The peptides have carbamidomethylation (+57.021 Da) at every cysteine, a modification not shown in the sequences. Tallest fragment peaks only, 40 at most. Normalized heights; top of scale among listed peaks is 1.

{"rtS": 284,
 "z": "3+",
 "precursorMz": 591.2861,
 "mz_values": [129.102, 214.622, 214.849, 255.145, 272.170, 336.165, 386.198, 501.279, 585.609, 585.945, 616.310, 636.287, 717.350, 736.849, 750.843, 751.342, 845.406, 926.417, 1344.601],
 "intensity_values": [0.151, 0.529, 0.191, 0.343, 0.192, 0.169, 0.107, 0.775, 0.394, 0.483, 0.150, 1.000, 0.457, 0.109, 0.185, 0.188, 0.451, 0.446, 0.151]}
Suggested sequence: RRDENQQQTDTQPR - almost certain, 99%
Mods: none; Elemental formula: C68H114N28O28; Monoisotopic mass: 1770.8357 Da; Intensity explained: 84%; Cleavages seen: 7 of 13; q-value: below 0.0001; Neutral mass: 1770.836 Da
Peak assignments: 214.622 [b3^2], 255.145 [y2-17], 272.170 [y2], 336.165 [b5^2], 501.279 [y4], 585.609 [parent-17^3], 585.945 [parent-17^3 M+1], 616.310 [y5], 636.287 [b10^2], 717.350 [y6], 750.843 [b12^2], 751.342 [b12^2 M+1], 845.406 [y7], 1344.601 [y11]

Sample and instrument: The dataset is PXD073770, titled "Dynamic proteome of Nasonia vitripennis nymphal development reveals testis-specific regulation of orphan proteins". Organism(s): Nasonia vitripennis. The digest was prepared with trypsin. Measurements were performed with Q Exactive HF as the instrument.